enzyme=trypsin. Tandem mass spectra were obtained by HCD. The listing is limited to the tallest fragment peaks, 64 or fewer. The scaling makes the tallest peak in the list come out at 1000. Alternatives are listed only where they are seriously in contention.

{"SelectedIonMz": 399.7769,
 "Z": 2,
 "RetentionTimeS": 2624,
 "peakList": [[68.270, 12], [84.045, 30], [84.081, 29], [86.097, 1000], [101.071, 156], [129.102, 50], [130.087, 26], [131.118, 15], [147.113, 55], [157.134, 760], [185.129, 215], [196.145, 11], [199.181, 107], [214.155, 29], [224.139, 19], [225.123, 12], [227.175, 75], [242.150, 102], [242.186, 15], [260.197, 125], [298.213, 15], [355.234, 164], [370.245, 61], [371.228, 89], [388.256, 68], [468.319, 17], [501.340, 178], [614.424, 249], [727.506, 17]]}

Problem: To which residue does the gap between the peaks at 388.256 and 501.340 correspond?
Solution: The separation is 113.084, consistent with leucine or isoleucine (L/I) at residue mass 113.084.

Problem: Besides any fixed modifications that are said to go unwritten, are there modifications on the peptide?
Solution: No modifications to list.

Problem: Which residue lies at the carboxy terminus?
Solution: K, that is, lysine.

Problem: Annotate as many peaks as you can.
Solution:
147.113 y1 +K
260.197 y2 +L
388.256 y3 +Q
501.340 y4 +L
614.424 y5 +L
727.506 y6 +L
185.129 b2 +AL
298.213 b3 +L
129.102 y1-H2O
130.087 y1-NH3
242.186 y2-H2O
370.245 y3-H2O
371.228 y3-NH3
157.134 a2
199.181 internal LL-CO
214.155 internal LQ-CO
227.175 internal LL
242.150 internal LQ
355.234 internal LLQ
468.319 internal LLLQ
84.045 immonium Q-NH3
84.081 immonium K-NH3
86.097 immonium L/I
101.071 immonium Q

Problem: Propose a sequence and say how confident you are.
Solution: ALLLQLK, probability 0.99

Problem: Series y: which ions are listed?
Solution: y1, y2, y3, y4, y5 and y6.

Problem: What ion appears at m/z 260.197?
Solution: m/z 260.197 is labelled y2, which refers to the last 2 residues (LK), charge 1+.

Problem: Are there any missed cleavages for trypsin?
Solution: None.